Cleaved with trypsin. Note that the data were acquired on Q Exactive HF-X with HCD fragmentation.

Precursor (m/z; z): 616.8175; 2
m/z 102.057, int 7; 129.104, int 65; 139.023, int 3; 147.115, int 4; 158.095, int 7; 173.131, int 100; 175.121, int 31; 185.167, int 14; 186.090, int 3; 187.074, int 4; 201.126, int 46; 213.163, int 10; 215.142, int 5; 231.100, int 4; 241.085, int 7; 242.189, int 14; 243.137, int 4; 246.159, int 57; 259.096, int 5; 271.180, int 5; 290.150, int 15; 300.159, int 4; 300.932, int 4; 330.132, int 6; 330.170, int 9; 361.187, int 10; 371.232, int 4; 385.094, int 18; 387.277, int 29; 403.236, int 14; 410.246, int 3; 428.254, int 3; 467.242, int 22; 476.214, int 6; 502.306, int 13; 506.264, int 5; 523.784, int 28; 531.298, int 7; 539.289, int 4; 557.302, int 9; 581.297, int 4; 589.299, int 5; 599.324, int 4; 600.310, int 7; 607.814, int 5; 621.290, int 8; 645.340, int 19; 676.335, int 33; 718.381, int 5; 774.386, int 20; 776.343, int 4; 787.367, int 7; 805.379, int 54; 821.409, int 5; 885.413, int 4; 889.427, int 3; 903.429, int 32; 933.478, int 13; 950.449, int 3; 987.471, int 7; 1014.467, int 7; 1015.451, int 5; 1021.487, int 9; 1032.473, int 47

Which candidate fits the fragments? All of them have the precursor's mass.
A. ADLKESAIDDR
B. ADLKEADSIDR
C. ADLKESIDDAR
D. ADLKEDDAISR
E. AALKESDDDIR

It is C, ADLKESIDDAR.

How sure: almost certain
Annotated peaks: 102.057 -> imm(E); 158.095 -> y1-NH3+; 175.121 -> y1+; 187.074 -> b2+; 246.159 -> y2+; 300.159 -> b3+; 361.187 -> y3+; 371.232 -> int. LKE; 410.246 -> b4-H2O+; 428.254 -> b4+; 467.242 -> y8++; 476.214 -> y4+; 523.784 -> y9++; 539.289 -> b5-H2O+; 557.302 -> b5+; 581.297 -> y10++; 589.299 -> y5+; 607.814 -> parent-H2O++; 676.335 -> y6+; 787.367 -> y7-H2O+; 805.379 -> y7+; 933.478 -> y8+; 987.471 -> b9+
Apparently also in the isolation window: SLEEENQLDR, 2+, precursor 616.80. Ions: 201.126 -> b2+; 290.150 -> y2+; 330.170 -> b3+; 403.236 -> y3+; 531.298 -> y4+; 645.340 -> y5+; 774.386 -> y6+; 903.429 -> y7+; 1032.473 -> y8+